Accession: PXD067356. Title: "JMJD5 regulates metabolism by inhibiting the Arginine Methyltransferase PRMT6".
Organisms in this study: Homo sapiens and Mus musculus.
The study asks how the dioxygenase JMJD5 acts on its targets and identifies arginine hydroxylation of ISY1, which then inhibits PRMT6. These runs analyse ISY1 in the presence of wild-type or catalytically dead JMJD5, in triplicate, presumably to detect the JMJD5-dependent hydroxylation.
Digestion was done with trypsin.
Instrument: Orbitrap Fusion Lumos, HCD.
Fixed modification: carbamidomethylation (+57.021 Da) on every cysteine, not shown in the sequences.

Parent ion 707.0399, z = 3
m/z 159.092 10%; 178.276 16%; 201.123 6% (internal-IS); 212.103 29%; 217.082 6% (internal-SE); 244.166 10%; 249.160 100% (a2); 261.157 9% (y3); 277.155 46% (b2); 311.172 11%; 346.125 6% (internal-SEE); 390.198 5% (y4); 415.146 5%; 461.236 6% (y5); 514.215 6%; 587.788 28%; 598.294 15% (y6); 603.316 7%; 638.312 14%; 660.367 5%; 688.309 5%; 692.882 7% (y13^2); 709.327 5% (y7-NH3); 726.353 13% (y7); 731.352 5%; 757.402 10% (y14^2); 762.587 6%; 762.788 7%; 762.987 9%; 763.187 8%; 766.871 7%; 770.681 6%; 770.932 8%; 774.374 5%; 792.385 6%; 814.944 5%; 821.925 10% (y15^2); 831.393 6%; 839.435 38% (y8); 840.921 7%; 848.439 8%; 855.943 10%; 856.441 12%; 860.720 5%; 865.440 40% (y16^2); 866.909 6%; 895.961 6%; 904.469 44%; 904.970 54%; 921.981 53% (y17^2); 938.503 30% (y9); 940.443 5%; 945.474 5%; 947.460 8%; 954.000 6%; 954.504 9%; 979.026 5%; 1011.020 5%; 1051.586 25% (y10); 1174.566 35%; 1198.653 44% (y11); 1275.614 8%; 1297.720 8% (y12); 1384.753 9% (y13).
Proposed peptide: YIISEESVFLVLQHAEGGK
Probability correct: 99%
Formula: C97H151N23O30 | Error: -0.9 ppm | Share of listed intensity explained: 52% | Taxon: Homo sapiens